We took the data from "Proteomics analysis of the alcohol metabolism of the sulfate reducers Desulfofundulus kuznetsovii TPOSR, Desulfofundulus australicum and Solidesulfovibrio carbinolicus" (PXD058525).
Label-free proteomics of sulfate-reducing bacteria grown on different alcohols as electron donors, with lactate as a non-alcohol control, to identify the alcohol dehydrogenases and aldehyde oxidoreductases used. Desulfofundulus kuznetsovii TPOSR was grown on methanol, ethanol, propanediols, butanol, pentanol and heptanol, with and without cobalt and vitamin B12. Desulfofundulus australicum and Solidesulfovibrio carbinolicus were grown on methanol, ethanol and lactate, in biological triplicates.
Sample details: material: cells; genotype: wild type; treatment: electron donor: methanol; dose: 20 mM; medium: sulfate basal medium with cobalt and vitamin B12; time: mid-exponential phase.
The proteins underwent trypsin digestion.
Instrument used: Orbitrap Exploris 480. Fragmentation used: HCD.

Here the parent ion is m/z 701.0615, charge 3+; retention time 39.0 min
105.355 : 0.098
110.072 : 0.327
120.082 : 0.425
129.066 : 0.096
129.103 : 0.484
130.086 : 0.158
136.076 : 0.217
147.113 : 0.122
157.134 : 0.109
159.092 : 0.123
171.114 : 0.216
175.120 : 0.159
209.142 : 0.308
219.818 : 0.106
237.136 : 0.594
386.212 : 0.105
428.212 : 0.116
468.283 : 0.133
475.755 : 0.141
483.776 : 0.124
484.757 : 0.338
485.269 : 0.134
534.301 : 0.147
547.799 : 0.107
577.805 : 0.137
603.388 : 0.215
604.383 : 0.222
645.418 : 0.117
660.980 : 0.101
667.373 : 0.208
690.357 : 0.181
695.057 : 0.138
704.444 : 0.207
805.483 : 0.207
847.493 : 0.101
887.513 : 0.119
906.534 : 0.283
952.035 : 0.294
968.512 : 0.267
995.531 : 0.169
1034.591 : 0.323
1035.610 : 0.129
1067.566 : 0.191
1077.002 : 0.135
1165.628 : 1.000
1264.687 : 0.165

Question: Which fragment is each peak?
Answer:
y1+ 147.113
y5+ 603.388
y6+ 704.444
y7+ 805.483
y8+ 906.534
y10+ 1034.591
y16++ 887.513
y17++ 952.035
y18+++ 667.373
b7++ 428.212
b8+ 968.512
b8++ 484.757
b9+ 1067.566
y1-H2O+ 129.103
y1-NH3+ 130.086
b8-H2O++ 475.755
b13-H2O++ 690.357
a2+ 171.114
precursor-H2O+++ 695.057
int GA 129.066
immonium F 120.082

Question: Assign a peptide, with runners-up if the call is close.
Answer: TPEELRELVGATTTPFIVK
Reliability: 99%